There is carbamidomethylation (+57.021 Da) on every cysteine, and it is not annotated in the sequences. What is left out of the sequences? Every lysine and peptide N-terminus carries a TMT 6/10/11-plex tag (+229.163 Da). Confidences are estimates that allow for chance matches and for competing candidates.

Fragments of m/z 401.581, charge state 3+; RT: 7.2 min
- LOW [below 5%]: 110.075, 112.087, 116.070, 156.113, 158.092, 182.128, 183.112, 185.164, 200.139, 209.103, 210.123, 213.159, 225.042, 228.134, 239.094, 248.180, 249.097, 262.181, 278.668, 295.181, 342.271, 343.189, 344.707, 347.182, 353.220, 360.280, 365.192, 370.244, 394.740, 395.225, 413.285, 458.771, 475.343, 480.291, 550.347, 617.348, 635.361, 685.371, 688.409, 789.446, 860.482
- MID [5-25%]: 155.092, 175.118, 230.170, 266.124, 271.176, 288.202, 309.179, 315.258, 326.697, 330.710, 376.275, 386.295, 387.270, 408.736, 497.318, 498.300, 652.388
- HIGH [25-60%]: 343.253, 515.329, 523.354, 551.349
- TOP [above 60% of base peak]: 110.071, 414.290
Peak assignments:
m/z 175.118: y1
m/z 288.202: y2
m/z 387.270: y3
m/z 515.329: y4
m/z 652.388: y5
m/z 326.697: y5++
m/z 789.446: y6
m/z 395.225: y6++
m/z 860.482: y7
m/z 343.253: b1
m/z 414.290: b2
m/z 551.349: b3
m/z 688.409: b4
m/z 344.707: b4++
m/z 408.736: b5++
m/z 158.092: y1-NH3
m/z 271.176: y2-NH3
m/z 370.244: y3-NH3
m/z 497.318: y4-H2O
m/z 498.300: y4-NH3
m/z 635.361: y5-NH3
m/z 315.258: a1
m/z 386.295: a2
m/z 523.354: a3
m/z 185.164: internal VI-CO
m/z 200.139: internal QV-CO
m/z 209.103: internal AH
m/z 213.159: internal VI
m/z 228.134: internal QV
m/z 266.124: internal HQ
m/z 365.192: internal HQV
m/z 110.071: imm. H
m/z 112.087: imm. R-NH3
m/z 230.170: tag ion
Possible sequences:
- LAHHQVIR 99%
PTMs: only the fixed ones
Formula: C51[13C]4H92N17[15N]O12
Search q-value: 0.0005
Protein: C2H2-type domain-containing protein (CTHT_0053900, G0SBK5)
Residues: 728-735
Species: Chaetomium thermophilum
Precursor neutral mass: 1201.721 Da

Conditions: The sample originates from Thermochaetoides thermophila. Digestion: trypsin. MS2 spectra: HCD, acquired on Q Exactive Plus.